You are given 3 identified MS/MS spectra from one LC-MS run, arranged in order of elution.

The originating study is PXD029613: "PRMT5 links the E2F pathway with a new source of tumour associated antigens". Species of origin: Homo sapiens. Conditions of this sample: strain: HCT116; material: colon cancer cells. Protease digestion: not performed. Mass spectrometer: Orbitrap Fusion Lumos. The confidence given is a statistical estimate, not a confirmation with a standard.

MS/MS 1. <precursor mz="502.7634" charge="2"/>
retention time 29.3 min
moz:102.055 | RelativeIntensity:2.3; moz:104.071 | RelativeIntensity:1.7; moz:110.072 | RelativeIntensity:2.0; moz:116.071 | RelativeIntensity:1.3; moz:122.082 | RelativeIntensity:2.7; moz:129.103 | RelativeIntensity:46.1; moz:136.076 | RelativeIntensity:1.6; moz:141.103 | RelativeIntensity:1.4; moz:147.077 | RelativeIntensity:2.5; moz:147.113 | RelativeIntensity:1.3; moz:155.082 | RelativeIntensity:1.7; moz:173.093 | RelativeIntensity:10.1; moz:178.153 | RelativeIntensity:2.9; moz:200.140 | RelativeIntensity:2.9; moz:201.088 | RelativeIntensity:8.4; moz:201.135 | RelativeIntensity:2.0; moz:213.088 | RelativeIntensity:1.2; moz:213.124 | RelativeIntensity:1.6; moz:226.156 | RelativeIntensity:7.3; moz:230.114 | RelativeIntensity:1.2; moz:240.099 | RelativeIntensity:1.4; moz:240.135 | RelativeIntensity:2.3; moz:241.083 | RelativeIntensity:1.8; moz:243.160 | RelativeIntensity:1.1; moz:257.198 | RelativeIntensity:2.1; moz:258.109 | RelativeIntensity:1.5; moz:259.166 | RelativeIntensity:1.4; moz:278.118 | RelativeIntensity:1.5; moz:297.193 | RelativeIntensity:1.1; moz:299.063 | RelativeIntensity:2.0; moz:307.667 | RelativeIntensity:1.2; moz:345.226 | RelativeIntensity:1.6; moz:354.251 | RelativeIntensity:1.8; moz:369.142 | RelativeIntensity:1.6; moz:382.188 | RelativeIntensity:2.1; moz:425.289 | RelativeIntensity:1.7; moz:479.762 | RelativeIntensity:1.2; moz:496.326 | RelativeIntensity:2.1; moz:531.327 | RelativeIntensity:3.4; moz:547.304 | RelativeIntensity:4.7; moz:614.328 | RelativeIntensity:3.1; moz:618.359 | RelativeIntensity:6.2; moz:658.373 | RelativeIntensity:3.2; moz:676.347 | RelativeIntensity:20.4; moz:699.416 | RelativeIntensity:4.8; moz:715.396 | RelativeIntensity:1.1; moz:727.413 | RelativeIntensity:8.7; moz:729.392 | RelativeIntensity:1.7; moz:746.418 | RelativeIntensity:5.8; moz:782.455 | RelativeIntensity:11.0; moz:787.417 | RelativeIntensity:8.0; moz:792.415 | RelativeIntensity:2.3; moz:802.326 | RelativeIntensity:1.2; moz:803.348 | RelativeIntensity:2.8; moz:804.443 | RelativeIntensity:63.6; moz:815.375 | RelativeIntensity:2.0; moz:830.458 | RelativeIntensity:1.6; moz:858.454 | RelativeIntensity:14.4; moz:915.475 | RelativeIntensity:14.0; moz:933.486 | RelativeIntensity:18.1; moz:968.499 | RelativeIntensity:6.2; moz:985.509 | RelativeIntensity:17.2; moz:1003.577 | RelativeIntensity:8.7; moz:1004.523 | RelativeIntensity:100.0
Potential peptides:
* AESAVRLMQ | 0.98
Matched peaks:
moz:102.055 | RelativeIntensity:2.3 | ann:Imm-E; moz:104.071 | RelativeIntensity:1.7 | ann:unknown; moz:110.072 | RelativeIntensity:2.0 | ann:unknown; moz:116.071 | RelativeIntensity:1.3 | ann:unknown; moz:122.082 | RelativeIntensity:2.7 | ann:unknown; moz:129.103 | RelativeIntensity:46.1 | ann:unknown; moz:136.076 | RelativeIntensity:1.6 | ann:unknown; moz:141.103 | RelativeIntensity:1.4 | ann:unknown; moz:147.077 | RelativeIntensity:2.5 | ann:y1; moz:147.113 | RelativeIntensity:1.3 | ann:unknown; moz:155.082 | RelativeIntensity:1.7 | ann:unknown; moz:173.093 | RelativeIntensity:10.1 | ann:a2; moz:178.153 | RelativeIntensity:2.9 | ann:unknown; moz:200.140 | RelativeIntensity:2.9 | ann:unknown; moz:201.088 | RelativeIntensity:8.4 | ann:b2; moz:201.135 | RelativeIntensity:2.0 | ann:unknown; moz:213.088 | RelativeIntensity:1.2 | ann:unknown; moz:213.124 | RelativeIntensity:1.6 | ann:unknown; moz:226.156 | RelativeIntensity:7.3 | ann:unknown; moz:230.114 | RelativeIntensity:1.2 | ann:unknown; moz:240.099 | RelativeIntensity:1.4 | ann:unknown; moz:240.135 | RelativeIntensity:2.3 | ann:unknown; moz:241.083 | RelativeIntensity:1.8 | ann:unknown; moz:243.160 | RelativeIntensity:1.1 | ann:unknown; moz:257.198 | RelativeIntensity:2.1 | ann:unknown; moz:258.109 | RelativeIntensity:1.5 | ann:unknown; moz:259.166 | RelativeIntensity:1.4 | ann:unknown; moz:278.118 | RelativeIntensity:1.5 | ann:y2; moz:297.193 | RelativeIntensity:1.1 | ann:unknown; moz:299.063 | RelativeIntensity:2.0 | ann:unknown; moz:307.667 | RelativeIntensity:1.2 | ann:b6++; moz:345.226 | RelativeIntensity:1.6 | ann:unknown; moz:354.251 | RelativeIntensity:1.8 | ann:unknown; moz:369.142 | RelativeIntensity:1.6 | ann:unknown; moz:382.188 | RelativeIntensity:2.1 | ann:unknown; moz:425.289 | RelativeIntensity:1.7 | ann:unknown; moz:479.762 | RelativeIntensity:1.2 | ann:unknown; moz:496.326 | RelativeIntensity:2.1 | ann:unknown; moz:531.327 | RelativeIntensity:3.4 | ann:unknown; moz:547.304 | RelativeIntensity:4.7 | ann:y4; moz:614.328 | RelativeIntensity:3.1 | ann:b6; moz:618.359 | RelativeIntensity:6.2 | ann:unknown; moz:658.373 | RelativeIntensity:3.2 | ann:unknown; moz:676.347 | RelativeIntensity:20.4 | ann:unknown; moz:699.416 | RelativeIntensity:4.8 | ann:a7; moz:715.396 | RelativeIntensity:1.1 | ann:unknown; moz:727.413 | RelativeIntensity:8.7 | ann:b7; moz:729.392 | RelativeIntensity:1.7 | ann:unknown; moz:746.418 | RelativeIntensity:5.8 | ann:unknown; moz:782.455 | RelativeIntensity:11.0 | ann:unknown; moz:787.417 | RelativeIntensity:8.0 | ann:y7-NH3; moz:792.415 | RelativeIntensity:2.3 | ann:unknown; moz:802.326 | RelativeIntensity:1.2 | ann:unknown; moz:803.348 | RelativeIntensity:2.8 | ann:unknown; moz:804.443 | RelativeIntensity:63.6 | ann:y7; moz:815.375 | RelativeIntensity:2.0 | ann:unknown; moz:830.458 | RelativeIntensity:1.6 | ann:a8; moz:858.454 | RelativeIntensity:14.4 | ann:b8; moz:915.475 | RelativeIntensity:14.0 | ann:y8-H2O; moz:933.486 | RelativeIntensity:18.1 | ann:y8; moz:968.499 | RelativeIntensity:6.2 | ann:unknown; moz:985.509 | RelativeIntensity:17.2 | ann:unknown; moz:1003.577 | RelativeIntensity:8.7 | ann:unknown; moz:1004.523 | RelativeIntensity:100.0 | ann:parent

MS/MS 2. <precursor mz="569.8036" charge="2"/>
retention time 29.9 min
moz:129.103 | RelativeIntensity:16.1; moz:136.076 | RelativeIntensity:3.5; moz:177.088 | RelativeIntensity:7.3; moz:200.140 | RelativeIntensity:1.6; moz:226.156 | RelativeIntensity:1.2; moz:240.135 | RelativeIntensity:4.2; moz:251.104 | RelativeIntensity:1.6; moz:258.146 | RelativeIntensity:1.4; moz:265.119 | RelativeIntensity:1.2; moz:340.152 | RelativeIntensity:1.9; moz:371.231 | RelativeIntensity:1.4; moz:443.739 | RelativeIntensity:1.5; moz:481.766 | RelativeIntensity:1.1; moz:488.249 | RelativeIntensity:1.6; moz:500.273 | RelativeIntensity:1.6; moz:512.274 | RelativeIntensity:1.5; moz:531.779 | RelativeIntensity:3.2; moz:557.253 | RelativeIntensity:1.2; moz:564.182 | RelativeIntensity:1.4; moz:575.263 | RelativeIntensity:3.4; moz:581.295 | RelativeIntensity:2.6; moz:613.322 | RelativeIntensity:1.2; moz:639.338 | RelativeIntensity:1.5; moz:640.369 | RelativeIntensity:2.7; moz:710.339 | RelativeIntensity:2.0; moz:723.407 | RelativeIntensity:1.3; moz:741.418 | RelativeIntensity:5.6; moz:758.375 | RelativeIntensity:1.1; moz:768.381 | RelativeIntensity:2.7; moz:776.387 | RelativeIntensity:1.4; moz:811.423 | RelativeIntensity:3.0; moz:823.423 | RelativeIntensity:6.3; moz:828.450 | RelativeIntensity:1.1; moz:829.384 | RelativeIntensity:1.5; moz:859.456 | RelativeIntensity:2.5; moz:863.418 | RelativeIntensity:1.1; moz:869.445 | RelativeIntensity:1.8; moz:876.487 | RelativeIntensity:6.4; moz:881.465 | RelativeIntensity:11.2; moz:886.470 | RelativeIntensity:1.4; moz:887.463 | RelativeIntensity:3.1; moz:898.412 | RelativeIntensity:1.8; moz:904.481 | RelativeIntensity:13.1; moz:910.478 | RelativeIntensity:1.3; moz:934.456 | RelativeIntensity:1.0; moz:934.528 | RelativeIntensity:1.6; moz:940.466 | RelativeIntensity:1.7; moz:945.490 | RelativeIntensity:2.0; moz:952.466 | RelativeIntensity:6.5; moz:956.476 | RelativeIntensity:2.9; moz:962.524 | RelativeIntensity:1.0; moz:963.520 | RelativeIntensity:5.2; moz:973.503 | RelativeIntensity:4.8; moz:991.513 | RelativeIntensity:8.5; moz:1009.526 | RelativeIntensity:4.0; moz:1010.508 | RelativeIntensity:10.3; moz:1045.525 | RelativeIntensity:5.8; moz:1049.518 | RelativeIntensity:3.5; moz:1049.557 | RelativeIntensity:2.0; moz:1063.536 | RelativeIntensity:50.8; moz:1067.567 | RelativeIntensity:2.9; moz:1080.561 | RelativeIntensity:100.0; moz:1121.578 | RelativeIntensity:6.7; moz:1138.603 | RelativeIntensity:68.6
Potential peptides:
* KELEKSLEY | 0.90
Matched peaks:
moz:129.103 | RelativeIntensity:16.1 | ann:unknown; moz:136.076 | RelativeIntensity:3.5 | ann:Imm-Y; moz:177.088 | RelativeIntensity:7.3 | ann:unknown; moz:200.140 | RelativeIntensity:1.6 | ann:unknown; moz:226.156 | RelativeIntensity:1.2 | ann:unknown; moz:240.135 | RelativeIntensity:4.2 | ann:b2-H2O; moz:251.104 | RelativeIntensity:1.6 | ann:unknown; moz:258.146 | RelativeIntensity:1.4 | ann:b2; moz:265.119 | RelativeIntensity:1.2 | ann:unknown; moz:340.152 | RelativeIntensity:1.9 | ann:unknown; moz:371.231 | RelativeIntensity:1.4 | ann:b3; moz:443.739 | RelativeIntensity:1.5 | ann:unknown; moz:481.766 | RelativeIntensity:1.1 | ann:unknown; moz:488.249 | RelativeIntensity:1.6 | ann:unknown; moz:500.273 | RelativeIntensity:1.6 | ann:b4; moz:512.274 | RelativeIntensity:1.5 | ann:unknown; moz:531.779 | RelativeIntensity:3.2 | ann:unknown; moz:557.253 | RelativeIntensity:1.2 | ann:unknown; moz:564.182 | RelativeIntensity:1.4 | ann:unknown; moz:575.263 | RelativeIntensity:3.4 | ann:unknown; moz:581.295 | RelativeIntensity:2.6 | ann:unknown; moz:613.322 | RelativeIntensity:1.2 | ann:unknown; moz:639.338 | RelativeIntensity:1.5 | ann:y5; moz:640.369 | RelativeIntensity:2.7 | ann:unknown; moz:710.339 | RelativeIntensity:2.0 | ann:unknown; moz:723.407 | RelativeIntensity:1.3 | ann:unknown; moz:741.418 | RelativeIntensity:5.6 | ann:unknown; moz:758.375 | RelativeIntensity:1.1 | ann:unknown; moz:768.381 | RelativeIntensity:2.7 | ann:y6; moz:776.387 | RelativeIntensity:1.4 | ann:unknown; moz:811.423 | RelativeIntensity:3.0 | ann:unknown; moz:823.423 | RelativeIntensity:6.3 | ann:unknown; moz:828.450 | RelativeIntensity:1.1 | ann:unknown; moz:829.384 | RelativeIntensity:1.5 | ann:unknown; moz:859.456 | RelativeIntensity:2.5 | ann:unknown; moz:863.418 | RelativeIntensity:1.1 | ann:unknown; moz:869.445 | RelativeIntensity:1.8 | ann:unknown; moz:876.487 | RelativeIntensity:6.4 | ann:unknown; moz:881.465 | RelativeIntensity:11.2 | ann:y7; moz:886.470 | RelativeIntensity:1.4 | ann:unknown; moz:887.463 | RelativeIntensity:3.1 | ann:unknown; moz:898.412 | RelativeIntensity:1.8 | ann:unknown; moz:904.481 | RelativeIntensity:13.1 | ann:unknown; moz:910.478 | RelativeIntensity:1.3 | ann:unknown; moz:934.456 | RelativeIntensity:1.0 | ann:unknown; moz:934.528 | RelativeIntensity:1.6 | ann:unknown; moz:940.466 | RelativeIntensity:1.7 | ann:unknown; moz:945.490 | RelativeIntensity:2.0 | ann:unknown; moz:952.466 | RelativeIntensity:6.5 | ann:unknown; moz:956.476 | RelativeIntensity:2.9 | ann:unknown; moz:962.524 | RelativeIntensity:1.0 | ann:unknown; moz:963.520 | RelativeIntensity:5.2 | ann:unknown; moz:973.503 | RelativeIntensity:4.8 | ann:unknown; moz:991.513 | RelativeIntensity:8.5 | ann:unknown; moz:1009.526 | RelativeIntensity:4.0 | ann:unknown; moz:1010.508 | RelativeIntensity:10.3 | ann:y8; moz:1045.525 | RelativeIntensity:5.8 | ann:unknown; moz:1049.518 | RelativeIntensity:3.5 | ann:unknown; moz:1049.557 | RelativeIntensity:2.0 | ann:unknown; moz:1063.536 | RelativeIntensity:50.8 | ann:unknown; moz:1067.567 | RelativeIntensity:2.9 | ann:unknown; moz:1080.561 | RelativeIntensity:100.0 | ann:unknown; moz:1121.578 | RelativeIntensity:6.7 | ann:unknown; moz:1138.603 | RelativeIntensity:68.6 | ann:parent

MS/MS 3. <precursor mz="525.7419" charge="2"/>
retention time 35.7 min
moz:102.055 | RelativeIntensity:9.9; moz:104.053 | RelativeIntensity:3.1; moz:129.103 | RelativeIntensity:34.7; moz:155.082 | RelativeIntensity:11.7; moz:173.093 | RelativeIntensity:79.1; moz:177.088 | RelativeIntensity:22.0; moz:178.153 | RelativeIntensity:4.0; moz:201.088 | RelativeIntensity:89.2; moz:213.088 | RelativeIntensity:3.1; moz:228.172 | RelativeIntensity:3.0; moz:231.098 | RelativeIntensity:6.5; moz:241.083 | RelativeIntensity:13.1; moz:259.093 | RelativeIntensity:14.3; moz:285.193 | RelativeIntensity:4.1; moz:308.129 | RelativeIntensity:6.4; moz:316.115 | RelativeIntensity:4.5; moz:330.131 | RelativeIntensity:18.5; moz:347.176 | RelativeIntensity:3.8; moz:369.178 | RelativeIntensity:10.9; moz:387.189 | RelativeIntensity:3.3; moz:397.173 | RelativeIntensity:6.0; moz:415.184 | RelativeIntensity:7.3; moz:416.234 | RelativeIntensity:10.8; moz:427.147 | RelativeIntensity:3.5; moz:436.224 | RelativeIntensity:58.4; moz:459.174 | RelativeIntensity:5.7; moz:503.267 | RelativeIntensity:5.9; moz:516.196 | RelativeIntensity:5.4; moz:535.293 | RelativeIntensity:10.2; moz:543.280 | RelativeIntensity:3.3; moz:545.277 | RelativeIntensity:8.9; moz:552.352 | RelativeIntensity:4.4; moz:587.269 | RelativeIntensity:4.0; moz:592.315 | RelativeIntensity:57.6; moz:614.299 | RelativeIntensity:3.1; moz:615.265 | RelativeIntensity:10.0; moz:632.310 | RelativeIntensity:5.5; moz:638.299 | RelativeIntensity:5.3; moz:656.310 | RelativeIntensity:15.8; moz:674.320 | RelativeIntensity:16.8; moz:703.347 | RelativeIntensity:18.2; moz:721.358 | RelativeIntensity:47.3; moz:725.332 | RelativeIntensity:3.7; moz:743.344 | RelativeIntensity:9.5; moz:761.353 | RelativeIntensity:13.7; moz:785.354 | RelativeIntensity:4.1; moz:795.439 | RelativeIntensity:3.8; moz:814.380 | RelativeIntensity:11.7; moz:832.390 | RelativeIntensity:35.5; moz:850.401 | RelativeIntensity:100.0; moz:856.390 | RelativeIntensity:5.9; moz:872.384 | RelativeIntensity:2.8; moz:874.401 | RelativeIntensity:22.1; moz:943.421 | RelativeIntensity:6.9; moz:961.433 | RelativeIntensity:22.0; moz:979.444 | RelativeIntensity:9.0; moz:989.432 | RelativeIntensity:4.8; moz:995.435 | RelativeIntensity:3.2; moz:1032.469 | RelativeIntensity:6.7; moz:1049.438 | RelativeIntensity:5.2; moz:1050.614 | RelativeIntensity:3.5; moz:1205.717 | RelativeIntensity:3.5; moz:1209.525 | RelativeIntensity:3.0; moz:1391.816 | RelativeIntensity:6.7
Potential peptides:
* AEEEGVKMSA | 0.99
Matched peaks:
moz:102.055 | RelativeIntensity:9.9 | ann:Imm-E; moz:104.053 | RelativeIntensity:3.1 | ann:Imm-M; moz:129.103 | RelativeIntensity:34.7 | ann:unknown; moz:155.082 | RelativeIntensity:11.7 | ann:unknown; moz:173.093 | RelativeIntensity:79.1 | ann:a2; moz:177.088 | RelativeIntensity:22.0 | ann:y2; moz:178.153 | RelativeIntensity:4.0 | ann:unknown; moz:201.088 | RelativeIntensity:89.2 | ann:b2; moz:213.088 | RelativeIntensity:3.1 | ann:unknown; moz:228.172 | RelativeIntensity:3.0 | ann:int VK; moz:231.098 | RelativeIntensity:6.5 | ann:int EE-CO; moz:241.083 | RelativeIntensity:13.1 | ann:int EE-H2O; moz:259.093 | RelativeIntensity:14.3 | ann:int EE; moz:285.193 | RelativeIntensity:4.1 | ann:int GVK; moz:308.129 | RelativeIntensity:6.4 | ann:y3; moz:316.115 | RelativeIntensity:4.5 | ann:int EEG; moz:330.131 | RelativeIntensity:18.5 | ann:b3; moz:347.176 | RelativeIntensity:3.8 | ann:int KMS; moz:369.178 | RelativeIntensity:10.9 | ann:unknown; moz:387.189 | RelativeIntensity:3.3 | ann:unknown; moz:397.173 | RelativeIntensity:6.0 | ann:unknown; moz:415.184 | RelativeIntensity:7.3 | ann:int EEGV; moz:416.234 | RelativeIntensity:10.8 | ann:int GVKM; moz:427.147 | RelativeIntensity:3.5 | ann:unknown; moz:436.224 | RelativeIntensity:58.4 | ann:y4; moz:459.174 | RelativeIntensity:5.7 | ann:b4; moz:503.267 | RelativeIntensity:5.9 | ann:unknown; moz:516.196 | RelativeIntensity:5.4 | ann:b5; moz:535.293 | RelativeIntensity:10.2 | ann:y5; moz:543.280 | RelativeIntensity:3.3 | ann:unknown; moz:545.277 | RelativeIntensity:8.9 | ann:unknown; moz:552.352 | RelativeIntensity:4.4 | ann:unknown; moz:587.269 | RelativeIntensity:4.0 | ann:a6; moz:592.315 | RelativeIntensity:57.6 | ann:y6; moz:614.299 | RelativeIntensity:3.1 | ann:unknown; moz:615.265 | RelativeIntensity:10.0 | ann:b6; moz:632.310 | RelativeIntensity:5.5 | ann:unknown; moz:638.299 | RelativeIntensity:5.3 | ann:unknown; moz:656.310 | RelativeIntensity:15.8 | ann:unknown; moz:674.320 | RelativeIntensity:16.8 | ann:unknown; moz:703.347 | RelativeIntensity:18.2 | ann:y7-H2O; moz:721.358 | RelativeIntensity:47.3 | ann:y7; moz:725.332 | RelativeIntensity:3.7 | ann:unknown; moz:743.344 | RelativeIntensity:9.5 | ann:unknown; moz:761.353 | RelativeIntensity:13.7 | ann:unknown; moz:785.354 | RelativeIntensity:4.1 | ann:unknown; moz:795.439 | RelativeIntensity:3.8 | ann:unknown; moz:814.380 | RelativeIntensity:11.7 | ann:unknown; moz:832.390 | RelativeIntensity:35.5 | ann:y8-H2O; moz:850.401 | RelativeIntensity:100.0 | ann:y8; moz:856.390 | RelativeIntensity:5.9 | ann:b8-H2O; moz:872.384 | RelativeIntensity:2.8 | ann:unknown; moz:874.401 | RelativeIntensity:22.1 | ann:b8; moz:943.421 | RelativeIntensity:6.9 | ann:b9-H2O; moz:961.433 | RelativeIntensity:22.0 | ann:b9; moz:979.444 | RelativeIntensity:9.0 | ann:y9; moz:989.432 | RelativeIntensity:4.8 | ann:unknown; moz:995.435 | RelativeIntensity:3.2 | ann:unknown; moz:1032.469 | RelativeIntensity:6.7 | ann:unknown; moz:1049.438 | RelativeIntensity:5.2 | ann:unknown; moz:1050.614 | RelativeIntensity:3.5 | ann:unknown; moz:1205.717 | RelativeIntensity:3.5 | ann:unknown; moz:1209.525 | RelativeIntensity:3.0 | ann:unknown; moz:1391.816 | RelativeIntensity:6.7 | ann:unknown